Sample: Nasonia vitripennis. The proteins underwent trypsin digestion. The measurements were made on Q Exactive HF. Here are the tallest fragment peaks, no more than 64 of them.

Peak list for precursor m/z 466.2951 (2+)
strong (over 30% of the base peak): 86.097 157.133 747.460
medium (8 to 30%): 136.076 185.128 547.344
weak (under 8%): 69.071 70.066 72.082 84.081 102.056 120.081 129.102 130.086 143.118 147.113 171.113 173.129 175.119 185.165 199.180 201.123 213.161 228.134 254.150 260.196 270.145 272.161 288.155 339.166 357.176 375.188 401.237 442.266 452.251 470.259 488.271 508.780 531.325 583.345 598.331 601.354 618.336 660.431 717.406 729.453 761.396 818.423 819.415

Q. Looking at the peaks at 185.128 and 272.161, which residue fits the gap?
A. Peak-to-peak difference 87.033; matches serine (S), residue mass 87.032.

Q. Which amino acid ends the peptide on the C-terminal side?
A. The residue is lysine (K).

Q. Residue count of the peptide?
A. Number of residues: 9.

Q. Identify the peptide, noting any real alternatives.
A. AISLSSIIK, 0.99

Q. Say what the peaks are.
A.
y1 147.113
y2 260.196
y5 547.344
y6 660.431
y7 747.460
b2 185.128
b3 272.161
y1-H2O 129.102
y1-NH3 130.086
y7-H2O 729.453
b3-H2O 254.150
a2 157.133
IS-CO internal 173.129
IS internal 201.123
SLS-H2O internal 270.145
SLS internal 288.155
SLSS internal 375.188
ISLS internal 401.237
imm. K-NH3 84.081
imm. L/I 86.097

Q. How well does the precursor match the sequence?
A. The theoretical m/z is 466.2948, which gives an error of +0.7 ppm.